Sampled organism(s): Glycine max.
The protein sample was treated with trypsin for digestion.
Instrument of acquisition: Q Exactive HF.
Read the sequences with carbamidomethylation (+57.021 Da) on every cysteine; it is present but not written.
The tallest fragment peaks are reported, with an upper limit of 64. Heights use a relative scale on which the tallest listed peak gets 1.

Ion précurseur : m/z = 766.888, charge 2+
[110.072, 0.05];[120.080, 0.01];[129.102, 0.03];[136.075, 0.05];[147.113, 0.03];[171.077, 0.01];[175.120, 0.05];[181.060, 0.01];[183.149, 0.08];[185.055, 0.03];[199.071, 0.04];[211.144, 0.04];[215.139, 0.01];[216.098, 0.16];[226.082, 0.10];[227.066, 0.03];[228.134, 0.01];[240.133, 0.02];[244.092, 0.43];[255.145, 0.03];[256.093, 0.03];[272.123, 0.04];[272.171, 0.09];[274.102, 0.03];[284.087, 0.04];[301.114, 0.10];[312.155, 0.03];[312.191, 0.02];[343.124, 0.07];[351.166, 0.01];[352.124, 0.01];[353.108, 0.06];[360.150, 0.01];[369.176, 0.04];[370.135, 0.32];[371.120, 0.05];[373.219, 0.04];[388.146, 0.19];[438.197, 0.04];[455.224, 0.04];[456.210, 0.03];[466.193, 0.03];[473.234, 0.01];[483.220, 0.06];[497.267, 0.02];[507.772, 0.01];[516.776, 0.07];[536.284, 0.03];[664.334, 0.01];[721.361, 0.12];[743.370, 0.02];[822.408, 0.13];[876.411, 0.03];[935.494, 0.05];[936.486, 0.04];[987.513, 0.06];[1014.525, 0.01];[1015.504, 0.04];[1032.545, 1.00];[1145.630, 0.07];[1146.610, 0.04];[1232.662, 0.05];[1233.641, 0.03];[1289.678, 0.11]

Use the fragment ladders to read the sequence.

Converting the precursor at m/z 766.888 (2+) to neutral mass gives 1531.761 Da.

y series from the C-terminal end, starting value H2O + H+ (19.018):
y1 175.120: +156.102 = R
y2 272.171: +97.051 = P
y3 373.219: +101.048 = T
y4 536.284: +163.065 = Y
y5 664.334: +128.050 = Q
y6 721.361: +57.027 = G
y7 822.408: +101.047 = T
y8 935.494: +113.086 = L/I
y9 1032.545: +97.051 = P
y10 1145.630: +113.085 = L/I
y11 1232.662: +87.032 = S
y12 1289.678: +57.016 = G
Remaining mass between the last y ion and MH+: 243.09 = a mass that would fit D + Q, or E + N, or G + W

b series | from N-terminus | start H+ (1.007):
b2 244.092: +243.085 = a mass that would fit D + Q, or E + N, or G + W
b3 301.114: +57.022 = G
b4 388.146: +87.032 = S

These singly charged ions give only part of the sequence: [243.085 Da]GSLPLTGQYTPR. Mass does not tell L from I, so L stands for either.

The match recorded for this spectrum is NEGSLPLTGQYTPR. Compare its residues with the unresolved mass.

Gap 243.085 -> NE (243.086)
Calculated mass 1531.763 Da; observed 1531.761 Da.

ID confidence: high
Assignments:
1032.55 → y9
244.09 → b2
370.14 → b4-H2O
388.15 → b4
216.10 → a2
822.41 → y7
721.36 → y6
1289.68 → y12
301.11 → b3
226.08 → b2-H2O
272.17 → y2
183.15 → internal LP-CO
516.78 → y9 2+
1145.63 → y10
483.22 → b5-H2O
136.08 → immonium Y
935.49 → y8
1232.66 → y11
175.12 → y1
371.12 → b4-NH3
284.09 → b3-NH3
373.22 → y3
211.14 → internal LP
256.09 → internal EGS-H2O
255.15 → y2-NH3
227.07 → b2-NH3
536.28 → y4
274.10 → internal EGS
312.19 → internal PLT
664.33 → y5
507.77 → y9-H2O 2+
360.15 → a4
215.14 → internal LT